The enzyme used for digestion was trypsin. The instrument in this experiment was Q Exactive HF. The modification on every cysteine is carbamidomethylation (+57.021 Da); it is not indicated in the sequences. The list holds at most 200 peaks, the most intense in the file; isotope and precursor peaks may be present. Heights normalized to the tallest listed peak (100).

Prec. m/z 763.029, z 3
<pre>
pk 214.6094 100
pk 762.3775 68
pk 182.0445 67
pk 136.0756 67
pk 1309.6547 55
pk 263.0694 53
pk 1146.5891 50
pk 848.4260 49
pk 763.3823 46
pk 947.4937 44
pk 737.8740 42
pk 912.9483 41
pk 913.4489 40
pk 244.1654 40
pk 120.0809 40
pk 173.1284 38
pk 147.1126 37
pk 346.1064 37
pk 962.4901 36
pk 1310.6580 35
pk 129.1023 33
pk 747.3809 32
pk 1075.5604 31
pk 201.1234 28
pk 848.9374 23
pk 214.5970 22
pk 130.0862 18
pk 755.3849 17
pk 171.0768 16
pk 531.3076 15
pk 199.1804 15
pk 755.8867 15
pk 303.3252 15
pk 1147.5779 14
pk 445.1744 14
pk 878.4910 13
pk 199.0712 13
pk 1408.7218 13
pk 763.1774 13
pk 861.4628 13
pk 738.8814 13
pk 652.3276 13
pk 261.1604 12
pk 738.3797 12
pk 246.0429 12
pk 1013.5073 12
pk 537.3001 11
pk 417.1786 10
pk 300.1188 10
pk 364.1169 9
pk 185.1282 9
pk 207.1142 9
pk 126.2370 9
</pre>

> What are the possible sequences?
DM[+15.9949]TVEWTVYAQSLTDRPMK (prob. 0.99)

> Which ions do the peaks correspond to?
136.0756 -> Imm-Y | 1309.6547 -> y11 | 263.0694 -> b2 | 1146.5891 -> y10 | 848.4260 -> y14 2+ | 947.4937 -> y8 | 912.9483 -> y15 2+ | 913.4489 -> y15 2+ iso1 | 173.1284 -> int(TV-CO) | 147.1126 -> y1 | 346.1064 -> b3-H2O | 962.4901 -> y16 2+ | 1310.6580 -> y11 iso1 | 129.1023 -> y1-H2O | 747.3809 -> y6 | 1075.5604 -> y9 | 201.1234 -> int(TV) | 130.0862 -> y1-NH3 | 755.3849 -> y13 2+ | 531.3076 -> y4 | 755.8867 -> y13 2+ iso1 | 445.1744 -> b4-H2O | 199.0712 -> b2-CH4SO | 1408.7218 -> y12 | 417.1786 -> int(EWT) | 300.1188 -> b3-CH4SO | 364.1169 -> b3

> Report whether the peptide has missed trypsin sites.
None present.

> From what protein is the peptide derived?
5-methyltetrahydropteroyltriglutamate--homocysteine methyltransferase (metE, B9L8D5, Nautilia profundicola), residues 527 to 545.